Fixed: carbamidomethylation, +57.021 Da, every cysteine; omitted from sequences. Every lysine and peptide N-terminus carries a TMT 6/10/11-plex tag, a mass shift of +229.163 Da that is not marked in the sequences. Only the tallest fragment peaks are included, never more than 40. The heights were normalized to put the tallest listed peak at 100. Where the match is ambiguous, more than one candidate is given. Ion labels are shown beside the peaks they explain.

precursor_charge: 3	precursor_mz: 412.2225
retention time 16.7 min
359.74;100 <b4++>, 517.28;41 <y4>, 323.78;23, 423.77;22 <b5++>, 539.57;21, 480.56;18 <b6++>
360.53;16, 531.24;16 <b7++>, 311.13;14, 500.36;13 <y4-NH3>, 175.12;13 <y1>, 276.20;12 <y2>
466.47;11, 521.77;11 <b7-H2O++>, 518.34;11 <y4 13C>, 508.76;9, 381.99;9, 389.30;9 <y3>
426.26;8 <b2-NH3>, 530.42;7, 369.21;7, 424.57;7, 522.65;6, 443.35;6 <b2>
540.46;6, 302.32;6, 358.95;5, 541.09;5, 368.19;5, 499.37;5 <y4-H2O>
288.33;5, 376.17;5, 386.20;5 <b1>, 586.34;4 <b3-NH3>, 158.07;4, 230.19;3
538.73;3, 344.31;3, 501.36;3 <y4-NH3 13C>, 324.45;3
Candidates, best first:
  RGCDQLTR (confidence 99%)
Mods: only the fixed ones; Monoisotopic mass: 1233.6451 Da; Precursor error: +0.5 ppm; Bonds covered: 6 of 7; Source protein: Kinesin-like protein (PECAL_3P18540, A0A8J2WZ48); Species: Pelagomonas calceolata; Observed mass: 1233.646 Da

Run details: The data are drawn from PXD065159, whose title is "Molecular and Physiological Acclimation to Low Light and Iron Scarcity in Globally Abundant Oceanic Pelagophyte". The biological material was derived from Pelagomonas calceolata. The study examines how the marine pelagophyte Pelagomonas calceolata acclimates to combined iron and light limitation. Cultures grown at high or low light and iron replete, deplete, or iron-resupplied were sampled at day and night for TMT-labelled proteomics, pooled into five TMT 10-plex sets with internal reference channels and fractionated by high-pH chromatography. The sample: strain: CCMP1756; material: cells; medium: Aquil synthetic seawater; mixed conditions: iron replete, deplete and resupply at high and low light, day and night, plus pooled reference; fraction: 3. The peptides result from digestion with trypsin. The mass spectrometer used was LTQ Orbitrap Velos, with CID as the fragmentation method. Expect fragment mass errors of up to 0.5 m/z.